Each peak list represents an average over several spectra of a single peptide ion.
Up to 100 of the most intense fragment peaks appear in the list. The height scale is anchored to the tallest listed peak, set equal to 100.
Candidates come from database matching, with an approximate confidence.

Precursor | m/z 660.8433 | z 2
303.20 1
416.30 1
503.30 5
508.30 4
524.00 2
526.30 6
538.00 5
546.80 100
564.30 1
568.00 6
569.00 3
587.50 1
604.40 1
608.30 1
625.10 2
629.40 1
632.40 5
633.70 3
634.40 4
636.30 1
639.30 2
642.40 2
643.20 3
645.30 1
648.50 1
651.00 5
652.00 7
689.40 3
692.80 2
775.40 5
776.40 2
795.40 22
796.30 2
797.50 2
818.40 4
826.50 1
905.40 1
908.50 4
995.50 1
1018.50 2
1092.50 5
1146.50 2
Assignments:
546.80 → y9^2
795.40 → y6
652.00 → p-18^2
526.30 → b5
632.40 → y5
503.30 → y4
1092.50 → y9
508.30 → b5-18
818.40 → b7
908.50 → y7
689.40 → b6
796.30 → y6+i
1146.50 → b10
1018.50 → b9
416.30 → y3
303.20 → y2
905.40 → b8
Candidates, best first:
1. LDPSIYESLQR - 99%
Calculated monoisotopic mass: 1319.6721 Da; Backbone bonds with an ion: 8 of 10; Protein's organism: Schizosaccharomyces pombe

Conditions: Species sampled: Schizosaccharomyces pombe. The spectra were recorded with CID fragmentation. Expect fragment mass errors of up to 0.5 m/z.